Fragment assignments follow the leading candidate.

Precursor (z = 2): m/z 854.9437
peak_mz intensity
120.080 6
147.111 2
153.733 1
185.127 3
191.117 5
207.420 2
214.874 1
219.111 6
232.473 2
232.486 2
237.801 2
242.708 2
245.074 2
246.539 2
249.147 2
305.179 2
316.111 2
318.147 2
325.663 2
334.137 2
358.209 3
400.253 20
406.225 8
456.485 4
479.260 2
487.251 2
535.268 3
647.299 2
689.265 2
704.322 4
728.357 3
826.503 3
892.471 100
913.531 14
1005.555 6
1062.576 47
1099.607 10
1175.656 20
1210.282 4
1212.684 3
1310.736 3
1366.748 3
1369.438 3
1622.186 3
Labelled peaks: 147.11 -> y1 +K; 305.18 -> y3 +SA; 406.23 -> y4 +T; 535.27 -> y5 +E; 892.47 -> y8 +PFL; 1005.56 -> y9 +I; 1062.58 -> y10 +G; 1175.66 -> y11 +L; 219.11 -> b2 +AF; 647.30 -> b6; 704.32 -> b7 +G; 191.12 -> a2; 245.07 -> internal-DE; 316.11 -> internal-ADE; 334.14 -> internal-FAD; 358.21 -> internal-IPF; 487.25 -> internal-PFLE; 120.08 -> Imm-F
Assignment: AFADELGIPFLETSAK
Estimated confidence: 0.98
PTMs: none
Chemical formula: C79H121N17O25
Explained intensity: 69%
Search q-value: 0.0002
Neutral mass: 1707.873 Da

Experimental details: The specimen is from Arabidopsis thaliana. Sample details: strain: Col-0; extract: anti-YFP co-immunoprecipitate. The digestion used trypsin. Data acquired on Q Exactive. Fragments with a clear isotope pattern were recalculated as singly charged ions.